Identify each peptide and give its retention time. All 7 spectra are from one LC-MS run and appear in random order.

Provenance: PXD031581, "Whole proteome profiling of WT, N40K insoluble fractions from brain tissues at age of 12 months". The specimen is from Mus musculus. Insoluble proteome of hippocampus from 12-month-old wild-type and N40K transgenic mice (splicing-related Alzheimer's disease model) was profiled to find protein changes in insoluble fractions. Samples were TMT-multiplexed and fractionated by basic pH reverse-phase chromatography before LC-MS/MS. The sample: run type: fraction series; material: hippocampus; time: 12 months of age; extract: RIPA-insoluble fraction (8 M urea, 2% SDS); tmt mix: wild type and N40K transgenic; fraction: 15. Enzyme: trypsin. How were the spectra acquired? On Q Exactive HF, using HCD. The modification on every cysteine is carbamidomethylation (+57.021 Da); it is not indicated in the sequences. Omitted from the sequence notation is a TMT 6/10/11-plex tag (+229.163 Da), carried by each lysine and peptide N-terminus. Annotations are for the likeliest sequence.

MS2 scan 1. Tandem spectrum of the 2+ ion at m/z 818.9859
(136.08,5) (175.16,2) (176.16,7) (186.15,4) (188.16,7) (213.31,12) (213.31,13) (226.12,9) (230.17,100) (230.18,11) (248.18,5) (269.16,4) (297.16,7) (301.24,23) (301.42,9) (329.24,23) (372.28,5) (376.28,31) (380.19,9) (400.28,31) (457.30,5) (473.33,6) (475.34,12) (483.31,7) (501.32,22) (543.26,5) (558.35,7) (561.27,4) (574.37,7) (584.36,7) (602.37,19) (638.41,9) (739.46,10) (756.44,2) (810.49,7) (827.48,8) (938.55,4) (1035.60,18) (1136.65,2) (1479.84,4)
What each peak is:
ion	m/z
y1+	376.28
y2+	475.34
y3+	638.41
y4+	739.46
y5+	810.49
y7+	938.55
y8+	1035.60
y9+	1136.65
b1+	329.24
b2+	400.28
b3+	501.32
b4+	602.37
b6+	756.44
b7+	827.48
b3-H2O+	483.31
b4-H2O+	584.36
a1+	301.24
a2+	372.28
a3+	473.33
a4+	574.37
int(PGA)	226.12
int(PGAA)	297.16
int(PGAATY)	561.27
imm(Y)	136.08
whole tag	230.17
Shortlist: {"VATTPGAATYVK": 0.99}
RT: 49.1 min

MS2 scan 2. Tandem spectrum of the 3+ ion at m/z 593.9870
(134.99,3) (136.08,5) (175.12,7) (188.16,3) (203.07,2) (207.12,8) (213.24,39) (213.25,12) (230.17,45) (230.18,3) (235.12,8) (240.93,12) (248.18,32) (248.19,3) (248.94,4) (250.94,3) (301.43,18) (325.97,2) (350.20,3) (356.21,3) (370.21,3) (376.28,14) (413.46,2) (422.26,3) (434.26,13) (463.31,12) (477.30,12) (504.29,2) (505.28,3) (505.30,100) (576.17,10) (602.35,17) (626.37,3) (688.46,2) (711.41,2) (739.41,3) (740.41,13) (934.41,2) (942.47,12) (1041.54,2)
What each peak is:
ion	m/z
y1+	376.28
y2+	463.31
y3+	626.37
y4+	740.41
y6+	942.47
y7+	1041.54
b2+	434.26
b3+	505.30
b4+	602.35
b5+	739.41
b5++	370.21
a3+	477.30
a5+	711.41
int(SD)	203.07
int(PH-CO)	207.12
int(PH)	235.12
imm(Y)	136.08
whole tag	230.17
Shortlist: {"FGAPHVSDNYSK": 0.99}
RT: 44.2 min

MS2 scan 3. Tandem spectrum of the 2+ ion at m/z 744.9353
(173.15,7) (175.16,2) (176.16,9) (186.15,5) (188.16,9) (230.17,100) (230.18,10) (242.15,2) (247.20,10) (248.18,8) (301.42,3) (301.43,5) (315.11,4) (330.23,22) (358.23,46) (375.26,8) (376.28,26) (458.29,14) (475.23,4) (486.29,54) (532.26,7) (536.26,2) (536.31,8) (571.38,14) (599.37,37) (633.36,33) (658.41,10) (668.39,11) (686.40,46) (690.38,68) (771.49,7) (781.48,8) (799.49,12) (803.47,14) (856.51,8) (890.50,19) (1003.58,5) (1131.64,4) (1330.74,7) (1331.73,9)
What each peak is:
ion	m/z
y1+	376.28
y2+	536.31
y3+	633.36
y4+	690.38
y5+	803.47
y6+	890.50
y7+	1003.58
y8+	1131.64
b1+	358.23
b2+	486.29
b3+	599.37
b4+	686.40
b5+	799.49
b6+	856.51
b4-H2O+	668.39
b5-H2O+	781.48
a1+	330.23
a2+	458.29
a3+	571.38
a4+	658.41
a5+	771.49
int(QL)	242.15
int(GPC)	315.11
whole tag	230.17
Shortlist: {"QQLSIGPCK": 0.99}
RT: 46.7 min

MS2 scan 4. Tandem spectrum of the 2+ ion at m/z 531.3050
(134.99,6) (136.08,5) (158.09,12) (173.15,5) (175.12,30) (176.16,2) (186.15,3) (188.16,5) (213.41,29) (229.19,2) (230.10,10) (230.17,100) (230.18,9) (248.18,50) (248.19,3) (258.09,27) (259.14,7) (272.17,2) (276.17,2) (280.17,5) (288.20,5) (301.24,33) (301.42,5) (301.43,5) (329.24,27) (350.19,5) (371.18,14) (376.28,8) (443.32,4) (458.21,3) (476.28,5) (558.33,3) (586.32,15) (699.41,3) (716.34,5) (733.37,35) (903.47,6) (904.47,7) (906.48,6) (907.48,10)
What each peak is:
ion	m/z
y1+	175.12
y2+	276.17
y4+	476.28
y6+	733.37
b1+	329.24
b3+	586.32
b4+	699.41
y1-NH3+	158.09
y2-NH3+	259.14
y6-NH3+	716.34
a1+	301.24
a3+	558.33
int(PCL)	371.18
int(PCLS)	458.21
whole tag	230.17
Shortlist: {"VPCLSTR": 0.99}
RT: 36.9 min

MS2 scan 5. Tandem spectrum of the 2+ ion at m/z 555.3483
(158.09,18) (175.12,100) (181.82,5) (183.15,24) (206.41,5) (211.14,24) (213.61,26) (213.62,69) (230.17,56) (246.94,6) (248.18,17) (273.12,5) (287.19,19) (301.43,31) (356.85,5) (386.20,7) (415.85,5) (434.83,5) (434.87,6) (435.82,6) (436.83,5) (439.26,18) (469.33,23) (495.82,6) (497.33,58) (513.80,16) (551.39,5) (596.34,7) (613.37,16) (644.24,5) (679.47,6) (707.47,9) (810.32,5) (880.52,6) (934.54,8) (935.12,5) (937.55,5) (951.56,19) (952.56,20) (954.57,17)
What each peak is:
ion	m/z
y1+	175.12
y5+	613.37
b1+	287.19
b3+	497.33
b5+	707.47
y1-NH3+	158.09
y2-NH3+	273.12
y3-NH3+	386.20
y5-NH3+	596.34
a3+	469.33
a5+	679.47
int(PLLD)	439.26
whole tag	230.17
Shortlist: {"GPLPLLDR": 0.95}
RT: 70.4 min

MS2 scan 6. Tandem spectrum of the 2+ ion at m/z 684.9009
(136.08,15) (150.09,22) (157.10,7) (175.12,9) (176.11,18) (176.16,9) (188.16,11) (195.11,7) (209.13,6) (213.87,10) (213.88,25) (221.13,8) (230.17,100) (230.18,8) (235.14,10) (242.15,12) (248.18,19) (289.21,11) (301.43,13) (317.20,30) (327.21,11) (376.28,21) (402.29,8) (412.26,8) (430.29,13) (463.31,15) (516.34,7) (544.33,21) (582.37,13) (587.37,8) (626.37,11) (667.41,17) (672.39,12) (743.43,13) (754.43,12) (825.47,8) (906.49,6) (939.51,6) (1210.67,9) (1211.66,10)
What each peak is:
ion	m/z
y1+	376.28
y2+	463.31
y3+	626.37
y5+	754.43
y6+	825.47
y7+	939.51
b1+	317.20
b2+	430.29
b3+	544.33
b5+	672.39
b6+	743.43
b7+	906.49
a1+	289.21
a2+	402.29
a3+	516.34
imm(Y)	136.08
whole tag	230.17
Shortlist: {"SLNAGAYSK": 0.99}
RT: 36.0 min

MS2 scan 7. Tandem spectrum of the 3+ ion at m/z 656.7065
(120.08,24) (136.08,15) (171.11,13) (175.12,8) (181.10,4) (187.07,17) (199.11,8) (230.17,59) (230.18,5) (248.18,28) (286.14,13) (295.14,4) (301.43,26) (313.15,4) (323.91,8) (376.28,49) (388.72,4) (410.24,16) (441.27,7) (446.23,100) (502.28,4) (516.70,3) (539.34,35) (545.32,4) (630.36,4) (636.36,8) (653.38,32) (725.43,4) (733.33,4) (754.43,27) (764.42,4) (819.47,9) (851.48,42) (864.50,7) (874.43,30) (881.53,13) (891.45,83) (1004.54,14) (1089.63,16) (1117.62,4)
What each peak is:
ion	m/z
y1+	376.28
y2+	539.34
y3+	653.38
y4+	754.43
y5+	851.48
b4++	388.72
b5+	891.45
b5++	446.23
b6+	1004.54
b7+	1117.62
y3-NH3+	636.36
b3-NH3+	630.36
b5-NH3+	874.43
a7+	1089.63
int(PT-CO)	171.11
int(PT-H2O)	181.10
int(PT)	199.11
int(PTN-H2O)	295.14
int(PTN)	313.15
imm(F)	120.08
imm(Y)	136.08
whole tag	230.17
Shortlist: {"FRNEDIIPTNYK": 0.99}
RT: 66.7 min